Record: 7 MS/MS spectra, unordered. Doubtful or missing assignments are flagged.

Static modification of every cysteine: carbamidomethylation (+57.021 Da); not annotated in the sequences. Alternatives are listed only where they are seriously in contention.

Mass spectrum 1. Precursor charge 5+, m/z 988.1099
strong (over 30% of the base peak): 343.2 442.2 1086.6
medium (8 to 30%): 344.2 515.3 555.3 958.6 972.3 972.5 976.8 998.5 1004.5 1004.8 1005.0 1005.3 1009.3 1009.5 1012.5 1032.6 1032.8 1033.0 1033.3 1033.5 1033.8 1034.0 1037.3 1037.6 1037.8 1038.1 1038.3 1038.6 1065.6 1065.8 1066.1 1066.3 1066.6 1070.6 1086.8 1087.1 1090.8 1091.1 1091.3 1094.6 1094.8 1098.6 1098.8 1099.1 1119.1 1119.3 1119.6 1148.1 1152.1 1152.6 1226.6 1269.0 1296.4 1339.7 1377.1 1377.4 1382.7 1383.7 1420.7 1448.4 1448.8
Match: none found

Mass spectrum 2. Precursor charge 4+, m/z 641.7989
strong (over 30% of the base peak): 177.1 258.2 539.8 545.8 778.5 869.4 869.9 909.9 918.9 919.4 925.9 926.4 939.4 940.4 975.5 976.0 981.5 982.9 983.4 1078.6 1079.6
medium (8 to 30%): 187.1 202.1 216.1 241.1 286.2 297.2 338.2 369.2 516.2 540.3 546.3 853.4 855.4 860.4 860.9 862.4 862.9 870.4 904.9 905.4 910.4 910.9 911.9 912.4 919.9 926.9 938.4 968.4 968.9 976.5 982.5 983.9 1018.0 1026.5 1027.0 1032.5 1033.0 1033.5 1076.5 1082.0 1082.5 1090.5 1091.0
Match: no confident match

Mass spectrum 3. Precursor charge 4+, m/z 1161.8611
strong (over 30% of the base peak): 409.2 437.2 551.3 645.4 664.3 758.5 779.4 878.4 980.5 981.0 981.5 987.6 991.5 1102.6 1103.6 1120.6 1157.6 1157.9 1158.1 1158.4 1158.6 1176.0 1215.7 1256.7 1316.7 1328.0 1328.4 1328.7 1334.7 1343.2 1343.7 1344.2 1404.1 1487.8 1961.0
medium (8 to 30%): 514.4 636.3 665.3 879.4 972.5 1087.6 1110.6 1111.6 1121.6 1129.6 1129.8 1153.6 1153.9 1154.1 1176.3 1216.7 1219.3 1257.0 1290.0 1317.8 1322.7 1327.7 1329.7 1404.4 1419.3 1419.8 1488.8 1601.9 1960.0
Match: no confident match

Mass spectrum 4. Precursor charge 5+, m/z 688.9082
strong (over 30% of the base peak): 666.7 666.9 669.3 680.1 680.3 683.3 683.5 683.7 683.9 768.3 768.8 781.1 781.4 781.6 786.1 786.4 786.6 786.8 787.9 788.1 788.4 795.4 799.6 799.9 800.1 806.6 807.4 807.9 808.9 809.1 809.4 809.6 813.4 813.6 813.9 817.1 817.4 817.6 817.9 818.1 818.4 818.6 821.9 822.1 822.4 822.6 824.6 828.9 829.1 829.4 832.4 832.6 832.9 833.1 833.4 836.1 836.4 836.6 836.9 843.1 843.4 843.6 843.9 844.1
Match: unidentified

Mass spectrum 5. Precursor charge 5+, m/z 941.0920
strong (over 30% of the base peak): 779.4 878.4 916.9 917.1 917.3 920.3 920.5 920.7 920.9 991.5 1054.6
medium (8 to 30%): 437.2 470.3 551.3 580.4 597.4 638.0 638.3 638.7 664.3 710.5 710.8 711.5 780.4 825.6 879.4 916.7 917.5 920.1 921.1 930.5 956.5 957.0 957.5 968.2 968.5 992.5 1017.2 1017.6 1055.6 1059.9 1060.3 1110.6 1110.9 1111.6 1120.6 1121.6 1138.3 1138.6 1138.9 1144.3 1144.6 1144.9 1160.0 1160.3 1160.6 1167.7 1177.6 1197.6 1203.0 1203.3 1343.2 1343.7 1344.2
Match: no peptide assigned

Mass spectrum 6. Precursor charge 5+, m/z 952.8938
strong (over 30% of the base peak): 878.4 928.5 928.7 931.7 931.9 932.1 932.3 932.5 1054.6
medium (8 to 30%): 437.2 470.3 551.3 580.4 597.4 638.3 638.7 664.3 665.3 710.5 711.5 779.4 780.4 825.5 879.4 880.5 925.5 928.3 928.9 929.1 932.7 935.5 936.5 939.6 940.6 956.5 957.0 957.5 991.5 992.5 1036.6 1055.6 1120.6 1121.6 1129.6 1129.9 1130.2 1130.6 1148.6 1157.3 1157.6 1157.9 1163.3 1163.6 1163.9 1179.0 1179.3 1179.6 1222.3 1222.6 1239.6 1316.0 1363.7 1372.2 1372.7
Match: no peptide assigned

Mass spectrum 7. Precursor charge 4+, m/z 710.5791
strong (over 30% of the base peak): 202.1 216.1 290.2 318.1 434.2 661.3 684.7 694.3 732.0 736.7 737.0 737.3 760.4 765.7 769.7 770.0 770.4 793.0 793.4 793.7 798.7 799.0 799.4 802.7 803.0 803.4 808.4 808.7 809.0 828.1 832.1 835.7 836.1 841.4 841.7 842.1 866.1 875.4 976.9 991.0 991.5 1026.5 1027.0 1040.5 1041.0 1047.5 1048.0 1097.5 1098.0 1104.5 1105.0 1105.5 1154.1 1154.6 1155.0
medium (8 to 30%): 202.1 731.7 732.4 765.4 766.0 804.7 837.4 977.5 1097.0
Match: no peptide assigned

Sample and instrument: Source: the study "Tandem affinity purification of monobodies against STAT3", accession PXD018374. Origin (species): Homo sapiens. Instrument used: Q Exactive. Fragment m/z values are accurate only to about 0.5.